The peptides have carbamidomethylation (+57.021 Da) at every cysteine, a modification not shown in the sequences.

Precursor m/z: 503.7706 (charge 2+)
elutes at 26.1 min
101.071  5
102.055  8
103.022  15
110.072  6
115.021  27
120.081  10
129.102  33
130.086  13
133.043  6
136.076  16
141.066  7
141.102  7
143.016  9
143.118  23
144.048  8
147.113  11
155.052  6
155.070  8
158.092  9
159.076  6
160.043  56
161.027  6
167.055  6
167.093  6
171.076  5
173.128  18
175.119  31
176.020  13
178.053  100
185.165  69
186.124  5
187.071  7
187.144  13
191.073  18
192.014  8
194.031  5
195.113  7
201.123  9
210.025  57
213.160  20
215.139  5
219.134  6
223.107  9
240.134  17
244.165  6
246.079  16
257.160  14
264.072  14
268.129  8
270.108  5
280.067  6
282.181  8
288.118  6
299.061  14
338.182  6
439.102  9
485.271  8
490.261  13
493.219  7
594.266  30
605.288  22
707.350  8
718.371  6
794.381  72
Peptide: LVSITSCAR [confident]
Modifications: only the fixed ones
Chemical formula: C41H75N13O14S
Theoretical neutral mass: 1005.5277 Da
Precursor mass error: -1.1 ppm
Explained intensity: 26%
Cleavages seen: 5 of 8
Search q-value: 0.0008
Order not shown by the fragments: L1-V2, S6-A8
Explained peaks: y7 = 794.381, a2 = 185.165, y1 = 175.119, y5 = 594.266, b2 = 213.160, y1-17 = 158.092, b3-18 = 282.181, y6 = 707.350, y4 = 493.219, imm(C(cam)) = 133.043

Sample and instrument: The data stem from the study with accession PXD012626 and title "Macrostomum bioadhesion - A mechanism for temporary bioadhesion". The sample was taken from Macrostomum lignano. Sample details: strain: DV1; material: adhesive footprints. Cleavage enzyme: trypsin. Tandem mass spectra were obtained on Q Exactive by means of HCD fragmentation.